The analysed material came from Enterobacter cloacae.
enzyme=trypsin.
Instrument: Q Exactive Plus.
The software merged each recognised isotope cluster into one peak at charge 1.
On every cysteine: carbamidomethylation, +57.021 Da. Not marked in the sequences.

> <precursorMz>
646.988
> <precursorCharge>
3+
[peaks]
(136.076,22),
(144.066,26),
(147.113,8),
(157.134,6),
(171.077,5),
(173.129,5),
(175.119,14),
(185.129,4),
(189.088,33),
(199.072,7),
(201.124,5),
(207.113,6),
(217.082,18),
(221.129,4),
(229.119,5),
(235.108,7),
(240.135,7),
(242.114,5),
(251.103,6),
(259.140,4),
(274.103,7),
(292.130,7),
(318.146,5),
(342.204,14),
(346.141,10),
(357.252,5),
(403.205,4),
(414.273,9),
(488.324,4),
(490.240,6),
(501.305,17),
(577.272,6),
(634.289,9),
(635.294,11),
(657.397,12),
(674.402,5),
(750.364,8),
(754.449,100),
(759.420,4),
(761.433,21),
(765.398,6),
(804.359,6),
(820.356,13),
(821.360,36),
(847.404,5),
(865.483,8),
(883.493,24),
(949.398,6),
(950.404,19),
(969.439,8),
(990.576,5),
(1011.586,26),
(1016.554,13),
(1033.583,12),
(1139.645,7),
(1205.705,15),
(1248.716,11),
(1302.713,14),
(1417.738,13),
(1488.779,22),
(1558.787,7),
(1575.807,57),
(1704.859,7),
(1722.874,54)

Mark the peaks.
147.113 y1 | 357.252 y3 | 414.273 y4 | 501.305 y5 | 657.397 y7 | 754.449 y8 | 883.493 y9 | 1011.586 y10 | 1139.645 y11 | 1302.713 y12 | 1417.738 y13 | 1488.779 y14 | 1575.807 y15 | 1722.874 y16 | 217.082 b2 | 865.483 y9-H2O | 1558.787 y15-NH3 | 1704.859 y16-H2O | 199.072 b2-H2O | 346.141 b3-H2O | 189.088 a2 | 207.113 FS-CO internal | 235.108 FS internal | 242.114 SGP internal | 274.103 SAD internal | 292.130 YQ internal | 136.076 imm Y

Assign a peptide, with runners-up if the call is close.
#1 DTFSADYQKEPGVSGPLK - near certain

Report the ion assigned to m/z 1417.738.
Assignment for m/z 1417.738: y13, i.e. the last 13 residues (DYQKEPGVSGPLK), charge 1+.

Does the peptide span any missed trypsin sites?
Uncut after K9; total 1.